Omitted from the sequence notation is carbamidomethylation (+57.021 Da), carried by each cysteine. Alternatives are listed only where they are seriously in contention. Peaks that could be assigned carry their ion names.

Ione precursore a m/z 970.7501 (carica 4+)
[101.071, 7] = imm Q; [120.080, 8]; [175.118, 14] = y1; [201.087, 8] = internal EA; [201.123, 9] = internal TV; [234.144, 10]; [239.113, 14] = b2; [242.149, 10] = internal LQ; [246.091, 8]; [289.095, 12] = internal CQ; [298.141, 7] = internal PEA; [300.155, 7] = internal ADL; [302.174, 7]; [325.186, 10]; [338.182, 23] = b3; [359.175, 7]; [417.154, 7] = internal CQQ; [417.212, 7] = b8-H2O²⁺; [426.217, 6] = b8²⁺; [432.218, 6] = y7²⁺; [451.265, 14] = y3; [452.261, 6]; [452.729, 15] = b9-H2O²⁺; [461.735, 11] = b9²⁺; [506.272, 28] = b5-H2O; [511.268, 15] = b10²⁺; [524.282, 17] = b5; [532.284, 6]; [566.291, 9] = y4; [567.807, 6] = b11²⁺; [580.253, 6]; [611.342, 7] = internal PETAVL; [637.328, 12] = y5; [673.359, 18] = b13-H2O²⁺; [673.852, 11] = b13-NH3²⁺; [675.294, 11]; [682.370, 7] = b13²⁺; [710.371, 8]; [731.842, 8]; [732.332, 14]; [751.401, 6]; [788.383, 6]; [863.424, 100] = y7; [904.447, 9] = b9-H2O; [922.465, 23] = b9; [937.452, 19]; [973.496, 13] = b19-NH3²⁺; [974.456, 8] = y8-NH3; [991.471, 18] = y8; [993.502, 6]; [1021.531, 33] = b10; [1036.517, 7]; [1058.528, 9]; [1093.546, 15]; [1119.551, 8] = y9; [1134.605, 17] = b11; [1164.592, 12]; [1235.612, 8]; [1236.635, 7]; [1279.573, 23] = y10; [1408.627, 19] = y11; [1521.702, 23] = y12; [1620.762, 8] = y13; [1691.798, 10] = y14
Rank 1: THVSVPETAVLQTVANLDSLIAVIECQQPEADLYR
Certainty: 99%
Other contenders: none close
Molecular formula: C169H275N45O57S | Monoisotopic mass: 3878.9724 Da | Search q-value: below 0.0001 | Protein match: Phospholipid-transporting ATPase IF (Atp11b, Q6DFW5) | Organism: Mus musculus | Measured neutral mass: 3878.971 Da

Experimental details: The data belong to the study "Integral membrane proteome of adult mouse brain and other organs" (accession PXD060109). The sample was prepared from Mus musculus. Conditions of this sample: genotype: wild type; material: spleen; extract: integral membrane fraction (carbonate-extracted); time: adult. Proteins were digested with trypsin.